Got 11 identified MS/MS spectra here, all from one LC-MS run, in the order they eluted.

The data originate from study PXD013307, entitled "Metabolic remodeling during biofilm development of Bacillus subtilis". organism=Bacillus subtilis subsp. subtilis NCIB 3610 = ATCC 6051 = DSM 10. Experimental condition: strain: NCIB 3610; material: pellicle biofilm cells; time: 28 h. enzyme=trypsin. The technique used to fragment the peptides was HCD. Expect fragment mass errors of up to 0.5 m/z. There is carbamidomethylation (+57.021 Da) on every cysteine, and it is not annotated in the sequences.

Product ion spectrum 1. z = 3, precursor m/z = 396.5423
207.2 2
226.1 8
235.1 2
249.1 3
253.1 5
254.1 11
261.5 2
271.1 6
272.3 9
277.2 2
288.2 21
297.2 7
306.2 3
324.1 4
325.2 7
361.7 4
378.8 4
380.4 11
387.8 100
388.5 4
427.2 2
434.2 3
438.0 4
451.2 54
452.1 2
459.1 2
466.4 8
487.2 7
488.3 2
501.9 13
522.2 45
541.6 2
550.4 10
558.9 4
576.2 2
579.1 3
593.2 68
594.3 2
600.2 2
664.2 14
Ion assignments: y9^2+ at 501.9 | y6^3+ at 254.1 | y6^2+ at 380.4 | y4^2+ at 272.3 | y8^2+ at 466.4 | b4-NH3 at 297.2 | y7^2+ at 438.0 | y10^2+ at 558.9
Best candidate: ANAGDTDVLRR (probable)
Theoretical neutral mass: 1186.6054 Da | Species: Bacillus subtilis | Order not shown by the fragments: T6-D7, V8-R11

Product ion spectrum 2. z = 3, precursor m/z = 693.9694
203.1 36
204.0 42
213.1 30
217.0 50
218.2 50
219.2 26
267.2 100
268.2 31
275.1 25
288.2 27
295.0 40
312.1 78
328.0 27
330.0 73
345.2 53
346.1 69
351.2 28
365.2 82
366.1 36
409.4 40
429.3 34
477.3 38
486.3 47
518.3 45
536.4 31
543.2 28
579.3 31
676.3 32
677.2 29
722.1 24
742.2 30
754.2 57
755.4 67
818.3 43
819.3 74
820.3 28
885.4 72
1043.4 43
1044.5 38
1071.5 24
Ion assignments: y4 at 346.1 | b8^2+ at 518.3 | y8 at 818.3 | y2 at 204.0 | b2 at 295.0 | b5^2+ or y4-H2O at 328.0 | y3 at 275.1
Best candidate: M[Oxidation]FACEHENVQPDLM[Oxidation]AAGK (probable)
Theoretical neutral mass: 2078.8860 Da | Species: Bacillus subtilis | Order not shown by the fragments: M1-F2, A3-N8, V9-Q10, P11-M14, G17-K18

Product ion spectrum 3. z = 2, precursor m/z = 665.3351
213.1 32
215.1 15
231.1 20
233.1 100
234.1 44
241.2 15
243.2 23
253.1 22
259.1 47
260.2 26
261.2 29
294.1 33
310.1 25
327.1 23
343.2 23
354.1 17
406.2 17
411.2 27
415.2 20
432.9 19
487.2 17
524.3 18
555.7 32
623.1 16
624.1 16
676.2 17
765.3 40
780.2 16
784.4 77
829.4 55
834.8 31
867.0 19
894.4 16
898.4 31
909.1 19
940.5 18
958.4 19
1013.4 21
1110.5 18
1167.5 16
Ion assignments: y7 at 829.4 | b2 at 259.1 | y3 at 343.2 | y7^2+ at 415.2 | a2 at 231.1 | y8 at 958.4 | y8-H2O at 940.5 | b3-H2O at 354.1 | b2-H2O at 241.2
Best candidate: EEIEPEIM[Oxidation]PVK (probable)
Theoretical neutral mass: 1328.6534 Da | Species: Bacillus subtilis | Order not shown by the fragments: P5-M8, P9-K11

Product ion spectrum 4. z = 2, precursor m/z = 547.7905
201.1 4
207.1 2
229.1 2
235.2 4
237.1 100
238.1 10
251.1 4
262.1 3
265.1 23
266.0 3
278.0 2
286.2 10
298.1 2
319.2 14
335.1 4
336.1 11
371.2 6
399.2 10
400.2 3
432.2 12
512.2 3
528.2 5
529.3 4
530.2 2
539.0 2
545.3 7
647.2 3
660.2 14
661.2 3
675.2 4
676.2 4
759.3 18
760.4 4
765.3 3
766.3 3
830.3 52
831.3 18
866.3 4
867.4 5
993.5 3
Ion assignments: a2 at 237.1 | y8 at 830.3 | b2 at 265.1 | y8 13C at 831.3 | y7 at 759.3 | y3 at 319.2 | y6 at 660.2 | y4 at 432.2 | b3 at 336.1 | y5 at 545.3 | y5-NH3 at 528.2 | y7 13C at 760.4 | y6 13C at 661.2 | y2 at 262.1 | y9 at 993.5
Best candidate: TYAVDIIGDK (confident)
Theoretical neutral mass: 1093.5655 Da | Order not shown by the fragments: D9-K10

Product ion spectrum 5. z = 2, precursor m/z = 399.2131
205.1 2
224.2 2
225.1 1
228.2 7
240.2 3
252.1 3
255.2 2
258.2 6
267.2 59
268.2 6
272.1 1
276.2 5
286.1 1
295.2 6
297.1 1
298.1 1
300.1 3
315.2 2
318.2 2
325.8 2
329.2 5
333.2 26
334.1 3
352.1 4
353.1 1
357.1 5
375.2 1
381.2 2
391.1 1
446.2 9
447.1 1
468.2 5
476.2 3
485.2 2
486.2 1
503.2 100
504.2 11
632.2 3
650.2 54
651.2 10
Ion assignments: y5 at 503.2 | a2 at 267.2 | y6 at 650.2 | y3 at 333.2 | y4 at 446.2 | b2 at 295.2 | y2 at 276.2 | b3 at 352.1 | y5^2+ at 252.1 | y6-H2O at 632.2 | y5-H2O at 485.2
Best candidate: FFGLGEK (confident)
Theoretical neutral mass: 796.4119 Da | Species: Bacillus subtilis | Order not shown by the fragments: E6-K7

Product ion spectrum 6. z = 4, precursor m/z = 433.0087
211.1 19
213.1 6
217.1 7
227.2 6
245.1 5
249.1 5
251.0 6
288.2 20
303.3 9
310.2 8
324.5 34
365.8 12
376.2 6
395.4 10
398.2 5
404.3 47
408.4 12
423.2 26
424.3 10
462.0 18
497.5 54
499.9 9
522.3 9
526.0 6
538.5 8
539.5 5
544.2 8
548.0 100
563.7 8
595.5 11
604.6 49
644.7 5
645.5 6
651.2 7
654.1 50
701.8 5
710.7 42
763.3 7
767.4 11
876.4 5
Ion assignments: y9^2+ at 548.0 | y8^2+ at 497.5 | y11^2+ at 654.1 | y10^2+ at 604.6 | b8^2+ at 404.3 | y12^2+ at 710.7 | b4 at 423.2 | y2 at 288.2 | y7^2+ or b9^2+ at 462.0 | y9^3+ at 365.8 | y10-H2O^2+ at 595.5 | y13^2+ at 767.4 | b4 13C at 424.3 | b5 at 522.3 | y14^3+ at 544.2 | b3 at 310.2 | y5 at 651.2
Best candidate: VPIIVLTADRPHELR (confident)
Theoretical neutral mass: 1728.0046 Da | Species: Bacillus subtilis | Order not shown by the fragments: D9-R10, P11-E13, L14-R15

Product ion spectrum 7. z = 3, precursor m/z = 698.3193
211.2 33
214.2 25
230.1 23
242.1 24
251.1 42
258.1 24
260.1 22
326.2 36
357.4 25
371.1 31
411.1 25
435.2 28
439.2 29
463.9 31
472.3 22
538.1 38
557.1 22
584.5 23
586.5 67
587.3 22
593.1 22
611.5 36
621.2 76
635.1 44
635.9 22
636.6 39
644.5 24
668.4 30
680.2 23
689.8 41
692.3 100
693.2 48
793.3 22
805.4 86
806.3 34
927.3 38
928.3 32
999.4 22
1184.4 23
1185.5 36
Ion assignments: y6 at 692.3 | y7 at 805.4 | y5 at 621.2 | y6 13C at 693.2 | b9^2+ at 538.1 | b8-NH3 at 927.3 | y7 13C at 806.3 | y3 at 435.2 | b2-H2O at 242.1 | b2 at 260.1
Best candidate: QMQSFHGQMNVLAGEMER (probable)
Theoretical neutral mass: 2091.9288 Da | Species: Bacillus subtilis | Order not shown by the fragments: Q1-M2, Q3-M9, N10-V11, G14-E15, M16-R18

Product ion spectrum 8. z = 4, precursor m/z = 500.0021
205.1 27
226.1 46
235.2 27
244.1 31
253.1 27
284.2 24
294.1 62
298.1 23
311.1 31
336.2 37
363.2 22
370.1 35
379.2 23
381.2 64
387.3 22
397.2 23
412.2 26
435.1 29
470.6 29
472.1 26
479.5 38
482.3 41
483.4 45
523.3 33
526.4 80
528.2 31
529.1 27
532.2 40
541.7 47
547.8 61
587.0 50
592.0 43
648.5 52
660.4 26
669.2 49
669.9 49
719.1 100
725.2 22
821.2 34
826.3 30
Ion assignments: y11^2+ at 719.1 | y3 at 381.2 | y13^3+ at 547.8 | y10^2+ at 669.2 | y8^2+ at 532.2 | y13^2+ at 821.2 | b2 at 244.1 | y4 at 528.2 | b6 at 660.4 | y2 at 284.2 | b4-NH3 at 397.2 | y3-H2O at 363.2
Best candidate: ENIGM[Oxidation]VFQHFHLFPHK (confident)
Theoretical neutral mass: 1995.9778 Da | Species: Bacillus subtilis | Order not shown by the fragments: E1-N2, G4-M5, F7-Q8, H9-L12, H15-K16

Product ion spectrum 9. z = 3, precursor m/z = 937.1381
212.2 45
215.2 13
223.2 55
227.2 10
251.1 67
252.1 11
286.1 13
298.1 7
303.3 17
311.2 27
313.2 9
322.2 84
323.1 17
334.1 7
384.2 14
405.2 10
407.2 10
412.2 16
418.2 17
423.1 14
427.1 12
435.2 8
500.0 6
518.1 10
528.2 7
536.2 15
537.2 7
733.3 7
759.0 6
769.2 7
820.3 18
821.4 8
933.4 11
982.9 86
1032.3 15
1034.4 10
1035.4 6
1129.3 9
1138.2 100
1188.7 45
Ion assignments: y18^2+ at 982.9 | b3 at 322.2 | b2 at 251.1 | a2 at 223.2 | y7 at 820.3 | y3 at 418.2 | y2 at 303.3 | y19^2+ at 1032.3 | b5 at 536.2 | y2-NH3 at 286.1 | y8 at 933.4 | b5-H2O or y9^2+ at 518.1 | y9 at 1034.4 | a4 at 407.2 | b4 at 435.2 | y7 13C at 821.4 | b5 13C at 537.2 | y6 at 733.3 | y14^2+ at 769.2 | y9 13C at 1035.4 | y21^3+ at 759.0
Best candidate: SYAITPNVPEAETLTGMTISSLDDRK (confident)
Theoretical neutral mass: 2808.3851 Da | Species: Bacillus subtilis | Order not shown by the fragments: S1-Y2, P6-N7, P9-E12, T13-M17, S21-D23, R25-K26

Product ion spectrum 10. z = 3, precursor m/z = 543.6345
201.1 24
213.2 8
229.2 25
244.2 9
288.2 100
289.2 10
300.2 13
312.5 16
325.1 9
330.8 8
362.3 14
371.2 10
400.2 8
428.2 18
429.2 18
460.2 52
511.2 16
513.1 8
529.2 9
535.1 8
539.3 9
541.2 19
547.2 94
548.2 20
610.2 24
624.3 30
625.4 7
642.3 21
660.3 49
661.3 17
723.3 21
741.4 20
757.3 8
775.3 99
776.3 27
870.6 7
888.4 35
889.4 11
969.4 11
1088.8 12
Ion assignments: y2 at 288.2 | y7 at 775.3 | y5 at 547.2 | y4 at 460.2 | y6 at 660.3 | y8 at 888.4 | b7-H2O at 624.3 | y7 13C at 776.3 | b7 at 642.3 | b8-H2O or y14^2+ at 723.3 | b8 at 741.4 | y5 13C at 548.2 | b6 at 541.2 | b5 at 428.2 | y6 13C at 661.3 | b8-H2O^2+ at 362.3 | b3 at 300.2 | y8 13C at 889.4 | b10 at 969.4 | b4 at 371.2 | y5-H2O at 529.2 | y7-H2O at 757.3 | y6^2+ at 330.8 | a5 at 400.2 | b7-H2O 13C at 625.4
Best candidate: LADAGITVIDLSGDLR (confident)
Theoretical neutral mass: 1627.8781 Da | Species: Bacillus subtilis | Order not shown by the fragments: L1-D3, G13-D14, L15-R16

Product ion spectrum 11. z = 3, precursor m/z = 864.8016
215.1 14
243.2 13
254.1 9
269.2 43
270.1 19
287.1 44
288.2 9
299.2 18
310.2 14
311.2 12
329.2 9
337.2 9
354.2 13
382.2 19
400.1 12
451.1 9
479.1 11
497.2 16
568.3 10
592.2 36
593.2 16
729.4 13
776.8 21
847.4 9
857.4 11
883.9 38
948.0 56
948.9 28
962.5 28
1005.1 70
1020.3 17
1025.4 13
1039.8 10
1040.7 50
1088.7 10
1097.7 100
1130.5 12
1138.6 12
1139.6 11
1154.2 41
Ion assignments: y16^2+ at 948.0 | b3 at 287.1 | b3-H2O at 269.2 | y15^2+ at 883.9 | y5 at 592.2 | y13^2+ at 776.8 | b4-H2O at 382.2 | y5 13C at 593.2 | b5-NH3 at 497.2 | y2 at 310.2 | y8 at 1025.4 | b4 at 400.1 | y9 at 1138.6 | y18^2+ at 1039.8 | b6-NH3 at 568.3
Best candidate: GQTLNALETLTQLALNRYPGQYK (probable)
Theoretical neutral mass: 2591.3708 Da | Species: Bacillus subtilis | Order not shown by the fragments: G1-T3, A6-L7, T9-L10, T11-A14, N16-Y18, P19-Q21, Y22-K23